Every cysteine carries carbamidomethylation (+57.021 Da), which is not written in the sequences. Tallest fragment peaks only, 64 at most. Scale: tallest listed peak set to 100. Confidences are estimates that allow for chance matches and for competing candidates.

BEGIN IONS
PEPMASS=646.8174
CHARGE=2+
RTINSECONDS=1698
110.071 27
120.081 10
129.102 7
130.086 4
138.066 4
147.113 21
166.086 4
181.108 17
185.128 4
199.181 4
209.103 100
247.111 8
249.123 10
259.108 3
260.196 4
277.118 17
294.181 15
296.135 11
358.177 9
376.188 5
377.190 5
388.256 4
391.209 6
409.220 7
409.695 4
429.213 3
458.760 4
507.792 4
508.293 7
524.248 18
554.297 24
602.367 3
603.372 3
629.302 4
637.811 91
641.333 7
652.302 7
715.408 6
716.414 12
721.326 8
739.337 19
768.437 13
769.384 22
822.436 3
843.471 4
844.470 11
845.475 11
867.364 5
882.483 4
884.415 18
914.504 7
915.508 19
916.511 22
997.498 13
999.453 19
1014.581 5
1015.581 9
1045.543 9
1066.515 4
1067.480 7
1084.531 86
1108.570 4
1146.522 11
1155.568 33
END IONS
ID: HASLDGASPYFK [99%]
Formula: C59H85N15O18 | Share of listed intensity explained: 70% | Backbone bonds with an ion: 9 of 11 | Measured neutral mass: 1291.620 Da | Order not fixed by the main ion series: G6-A7, P9-Y10
Annotated peaks: {"imm. H": 110.071, "imm. F": 120.081, "y1-18": 129.102, "y1-17": 130.086, "y1": 147.113, "a2": 181.108, "b2": 209.103, "y2": 294.181, "b3": 296.135, "b4-18": 391.209, "b4": 409.220, "b9-18^2+": 409.695, "b5": 524.248, "y4": 554.297, "parent-18^2+": 637.811, "y5": 641.333, "b7": 652.302, "b8-18": 721.326, "b8": 739.337, "y7": 769.384, "y8": 884.415, "y9": 997.498, "b10": 999.453, "y10-18": 1066.515, "y10": 1084.531, "b11": 1146.522, "y11": 1155.568}

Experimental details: Experimental condition: run type: standard. Frag. method: HCD. No biological sample was used; the peptides were synthesised.